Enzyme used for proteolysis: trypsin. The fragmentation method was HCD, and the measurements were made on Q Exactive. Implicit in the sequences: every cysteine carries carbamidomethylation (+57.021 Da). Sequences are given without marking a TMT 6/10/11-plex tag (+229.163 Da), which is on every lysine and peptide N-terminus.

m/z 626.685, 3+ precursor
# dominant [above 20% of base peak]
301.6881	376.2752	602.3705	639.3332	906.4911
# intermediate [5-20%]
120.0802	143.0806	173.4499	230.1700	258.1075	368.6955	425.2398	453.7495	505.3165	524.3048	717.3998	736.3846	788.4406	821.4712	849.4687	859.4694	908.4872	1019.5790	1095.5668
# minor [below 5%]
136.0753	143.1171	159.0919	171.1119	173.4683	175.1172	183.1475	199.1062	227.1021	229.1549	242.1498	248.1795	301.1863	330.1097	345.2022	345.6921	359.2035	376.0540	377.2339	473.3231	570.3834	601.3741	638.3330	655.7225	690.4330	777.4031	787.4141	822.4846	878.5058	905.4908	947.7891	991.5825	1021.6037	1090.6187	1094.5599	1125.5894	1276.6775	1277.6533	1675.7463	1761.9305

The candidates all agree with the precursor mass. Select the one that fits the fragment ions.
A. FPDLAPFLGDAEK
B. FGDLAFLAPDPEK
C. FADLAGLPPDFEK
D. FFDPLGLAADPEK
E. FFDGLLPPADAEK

Best fit: D
Matched fragment ions of the b and y series: 3 for A, 8 for B, 3 for C, 17 for D and 7 for E.

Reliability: very strong, 99%
Identified fragments: {"120.0802": "Imm-F", "143.0806": "internal AA", "143.1171": "internal LG-CO", "171.1119": "internal LG", "199.1062": "internal PE-CO", "227.1021": "internal PE", "230.1700": "cleaved tag", "242.1498": "internal GLA", "258.1075": "internal AAD", "301.6881": "y3^2+", "359.2035": "y4^2+", "376.2752": "y1", "377.2339": "b1", "505.3165": "y2", "524.3048": "b2", "602.3705": "y3", "639.3332": "b3", "717.3998": "y4", "736.3846": "b4", "788.4406": "y5", "821.4712": "a5", "849.4687": "b5", "859.4694": "y6", "906.4911": "b6", "991.5825": "a7", "1019.5790": "b7", "1090.6187": "b8", "1276.6775": "b10"}